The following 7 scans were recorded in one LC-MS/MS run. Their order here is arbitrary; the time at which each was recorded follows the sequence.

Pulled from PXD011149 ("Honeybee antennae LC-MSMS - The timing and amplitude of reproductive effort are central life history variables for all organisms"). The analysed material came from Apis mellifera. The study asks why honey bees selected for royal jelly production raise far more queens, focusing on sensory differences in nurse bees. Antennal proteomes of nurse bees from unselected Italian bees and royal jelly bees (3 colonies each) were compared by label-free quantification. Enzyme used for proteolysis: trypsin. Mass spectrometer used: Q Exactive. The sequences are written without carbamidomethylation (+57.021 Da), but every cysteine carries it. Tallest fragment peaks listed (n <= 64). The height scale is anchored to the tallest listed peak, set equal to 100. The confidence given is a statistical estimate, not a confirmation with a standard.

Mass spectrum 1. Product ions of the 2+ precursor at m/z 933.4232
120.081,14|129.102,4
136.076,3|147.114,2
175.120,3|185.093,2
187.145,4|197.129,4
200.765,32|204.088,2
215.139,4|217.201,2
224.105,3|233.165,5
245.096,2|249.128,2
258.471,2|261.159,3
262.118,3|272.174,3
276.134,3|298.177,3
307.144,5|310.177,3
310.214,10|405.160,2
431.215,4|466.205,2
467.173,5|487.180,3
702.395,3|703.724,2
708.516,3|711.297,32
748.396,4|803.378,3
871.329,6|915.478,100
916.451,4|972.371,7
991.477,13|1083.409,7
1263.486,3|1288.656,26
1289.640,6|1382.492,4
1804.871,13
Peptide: LTLFQYQTCPFCCK, probability 99%
Fragment assignments: 147.11 y1 +K, 307.14 y2 +C, 467.17 y3 +C, 711.30 y5 +PF, 871.33 y6 +C, 972.37 y7 +T, 1263.49 y9 +YQ, 215.14 b2 +LT, 129.10 y1-H2O, 1083.41 y8-NH3, 197.13 b2-H2O, 310.21 b3-H2O, 748.40 b6-H2O, 187.15 a2, 405.16 int CPF, 120.08 F immonium, 136.08 Y immonium
Elution time: 68.3 minutes

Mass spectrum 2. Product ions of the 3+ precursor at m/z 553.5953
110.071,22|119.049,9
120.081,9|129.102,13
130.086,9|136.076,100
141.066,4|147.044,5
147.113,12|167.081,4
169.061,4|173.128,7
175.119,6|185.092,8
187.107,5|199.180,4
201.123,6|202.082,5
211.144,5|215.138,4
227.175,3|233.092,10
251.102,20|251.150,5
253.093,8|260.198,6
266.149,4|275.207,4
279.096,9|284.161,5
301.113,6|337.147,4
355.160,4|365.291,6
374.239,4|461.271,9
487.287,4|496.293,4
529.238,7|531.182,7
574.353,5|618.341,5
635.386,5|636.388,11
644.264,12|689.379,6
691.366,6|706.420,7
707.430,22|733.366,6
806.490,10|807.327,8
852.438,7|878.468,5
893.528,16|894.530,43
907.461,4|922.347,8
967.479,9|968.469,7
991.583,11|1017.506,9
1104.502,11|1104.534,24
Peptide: YDYLHDYDISNLK, probability 99%
Fragment assignments: 147.11 y1 +K, 260.20 y2 +L, 374.24 y3 +N, 461.27 y4 +S, 574.35 y5 +I, 689.38 y6 +D, 852.44 y7 +Y, 967.48 y8 +D, 1104.53 y9 +H, 279.10 b2 +YD, 807.33 b6, 129.10 y1-H2O, 130.09 y1-NH3, 251.10 a2, 173.13 int IS-CO, 201.12 int IS, 202.08 int SN, 251.15 int LH, 253.09 int HD, 529.24 int DYLH, 531.18 int HDYD, 110.07 H immonium, 136.08 Y immonium
Elution time: 57.9 minutes

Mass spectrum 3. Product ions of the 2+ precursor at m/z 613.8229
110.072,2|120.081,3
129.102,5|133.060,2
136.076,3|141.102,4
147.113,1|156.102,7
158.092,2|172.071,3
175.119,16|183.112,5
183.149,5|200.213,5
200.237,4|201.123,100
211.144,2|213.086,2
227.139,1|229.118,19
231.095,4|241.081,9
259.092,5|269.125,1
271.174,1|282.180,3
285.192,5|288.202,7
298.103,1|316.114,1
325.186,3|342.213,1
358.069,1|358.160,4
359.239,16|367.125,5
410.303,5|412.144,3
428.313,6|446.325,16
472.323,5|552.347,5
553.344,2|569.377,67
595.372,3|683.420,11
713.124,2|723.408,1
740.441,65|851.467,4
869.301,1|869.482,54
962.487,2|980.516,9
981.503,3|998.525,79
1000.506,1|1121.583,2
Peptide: DIEEGNPIALR, probability 99%
Fragment assignments: 175.12 y1 +R, 288.20 y2 +L, 359.24 y3 +A, 472.32 y4 +I, 569.38 y5 +P, 285.19 y5^2, 683.42 y6 +N, 342.21 y6^2, 740.44 y7 +G, 869.48 y8 +E, 998.53 y9 +E, 229.12 b2 +DI, 358.16 b3 +E, 158.09 y1-NH3, 271.17 y2-NH3, 552.35 y5-NH3, 723.41 y7-NH3, 851.47 y8-H2O, 980.52 y9-H2O, 981.50 y9-NH3, 201.12 a2, 172.07 int GN, 183.15 int PI-CO, 211.14 int PI, 231.10 int EE-CO, 241.08 int EE-H2O, 259.09 int EE, 269.13 int GNP, 282.18 int PIA, 298.10 int EEG-H2O, 316.11 int EEG, 325.19 int NPI
Elution time: 34.7 minutes

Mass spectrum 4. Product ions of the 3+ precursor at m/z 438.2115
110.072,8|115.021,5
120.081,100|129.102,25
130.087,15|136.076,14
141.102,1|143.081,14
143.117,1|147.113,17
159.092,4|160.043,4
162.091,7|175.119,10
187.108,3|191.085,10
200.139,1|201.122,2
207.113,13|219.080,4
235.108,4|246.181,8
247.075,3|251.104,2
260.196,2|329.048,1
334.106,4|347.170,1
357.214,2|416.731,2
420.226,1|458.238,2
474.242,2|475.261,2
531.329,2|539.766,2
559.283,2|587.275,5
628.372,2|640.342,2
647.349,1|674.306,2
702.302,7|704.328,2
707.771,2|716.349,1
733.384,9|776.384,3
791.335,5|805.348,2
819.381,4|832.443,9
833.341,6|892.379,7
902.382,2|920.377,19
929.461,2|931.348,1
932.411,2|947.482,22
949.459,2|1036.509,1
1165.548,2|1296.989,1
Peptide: FSMDVSRDEVK, probability 99%
Fragment assignments: 147.11 y1 +K, 246.18 y2 +V, 733.38 y6, 832.44 y7 +V, 416.73 y7^2, 947.48 y8 +D, 474.24 y8^2, 539.77 y9^2 +M, 1165.55 y10 +S, 235.11 b2 +FS, 129.10 y1-H2O, 130.09 y1-NH3, 357.21 y3-H2O, 716.35 y6-NH3, 929.46 y8-H2O, 920.38 b8-H2O, 207.11 a2, 187.11 int VS, 191.09 int SM-CO, 219.08 int SM, 247.08 int MD, 334.11 int SMD, 458.24 int DVSR, 120.08 F immonium
Elution time: 29.9 minutes

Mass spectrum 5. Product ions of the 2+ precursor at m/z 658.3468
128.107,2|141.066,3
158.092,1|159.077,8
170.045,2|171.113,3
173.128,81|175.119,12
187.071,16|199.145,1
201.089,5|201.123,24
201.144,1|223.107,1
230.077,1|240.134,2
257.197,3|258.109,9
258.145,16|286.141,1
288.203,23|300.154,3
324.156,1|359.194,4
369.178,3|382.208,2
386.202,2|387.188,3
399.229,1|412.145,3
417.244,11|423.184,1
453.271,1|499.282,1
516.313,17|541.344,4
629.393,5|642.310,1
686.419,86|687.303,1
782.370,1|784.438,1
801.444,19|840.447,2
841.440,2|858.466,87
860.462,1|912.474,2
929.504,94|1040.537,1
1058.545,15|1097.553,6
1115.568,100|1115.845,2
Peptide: SLGEAGDGLVELR, probability 99%
Fragment assignments: 175.12 y1 +R, 288.20 y2 +L, 417.24 y3 +E, 516.31 y4 +V, 629.39 y5 +L, 686.42 y6 +G, 801.44 y7 +D, 858.47 y8 +G, 929.50 y9 +A, 1058.55 y10 +E, 1115.57 y11 +G, 201.12 b2 +SL, 258.15 b3 +G, 387.19 b4 +E, 158.09 y1-NH3, 499.28 y4-NH3, 841.44 y8-NH3, 912.47 y9-NH3, 1040.54 y10-H2O, 1097.55 y11-H2O, 240.13 b3-H2O, 369.18 b4-H2O, 782.37 b9-H2O, 173.13 a2, 359.19 a4, 159.08 int GE-CO, 171.11 int LG, 187.07 int GE, 201.09 int EA, 230.08 int GDG, 258.11 int GEA, 286.14 int DGL, 300.15 int LGE
Elution time: 43.6 minutes

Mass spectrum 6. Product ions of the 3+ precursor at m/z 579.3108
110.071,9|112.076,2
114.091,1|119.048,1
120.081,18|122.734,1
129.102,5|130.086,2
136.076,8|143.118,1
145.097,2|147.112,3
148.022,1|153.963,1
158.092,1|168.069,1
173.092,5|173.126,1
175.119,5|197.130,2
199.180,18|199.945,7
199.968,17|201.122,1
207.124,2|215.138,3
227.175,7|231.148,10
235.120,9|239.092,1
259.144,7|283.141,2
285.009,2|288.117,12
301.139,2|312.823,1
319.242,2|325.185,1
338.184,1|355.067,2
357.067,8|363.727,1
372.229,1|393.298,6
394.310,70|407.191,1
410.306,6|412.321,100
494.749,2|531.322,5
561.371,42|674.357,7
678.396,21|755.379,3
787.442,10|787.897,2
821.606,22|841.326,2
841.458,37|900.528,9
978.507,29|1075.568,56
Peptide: ILTADFPHYFAVVSR, probability 99%
Fragment assignments: 175.12 y1 +R, 531.32 y5, 678.40 y6 +F, 841.46 y7 +Y, 978.51 y8 +H, 1075.57 y9 +P, 755.38 y13^2, 227.18 b2 +IL, 158.09 y1-NH3, 199.18 a2, 288.12 int TAD, 110.07 H immonium, 120.08 F immonium, 136.08 Y immonium
Elution time: 81.8 minutes

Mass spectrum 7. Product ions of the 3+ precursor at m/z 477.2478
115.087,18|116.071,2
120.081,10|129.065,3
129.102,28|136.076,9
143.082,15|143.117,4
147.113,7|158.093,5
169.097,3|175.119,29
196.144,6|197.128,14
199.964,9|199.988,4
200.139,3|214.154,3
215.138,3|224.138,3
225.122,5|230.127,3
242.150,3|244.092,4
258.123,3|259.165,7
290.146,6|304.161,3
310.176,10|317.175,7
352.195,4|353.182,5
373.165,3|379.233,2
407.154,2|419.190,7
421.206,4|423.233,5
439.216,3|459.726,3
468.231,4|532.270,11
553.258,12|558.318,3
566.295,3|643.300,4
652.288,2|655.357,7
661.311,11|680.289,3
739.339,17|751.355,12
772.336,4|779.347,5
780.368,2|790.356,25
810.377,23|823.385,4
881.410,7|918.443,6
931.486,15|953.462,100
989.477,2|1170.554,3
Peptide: QLQAAKEELEDR, probability 99%
Fragment assignments: 175.12 y1 +R, 290.15 y2 +D, 419.19 y3 +E, 532.27 y4 +L, 661.31 y5 +E, 790.36 y6 +E, 918.44 y7 +K, 459.73 y7^2, 989.48 y8 +A, 242.15 b2 +QL, 158.09 y1-NH3, 258.12 y4-NH3^2, 643.30 y5-H2O, 772.34 y6-H2O, 1170.55 y10-H2O, 224.14 b2-H2O, 225.12 b2-NH3, 352.20 b3-H2O, 353.18 b3-NH3, 423.23 b4-H2O, 214.15 a2
Elution time: 17.7 minutes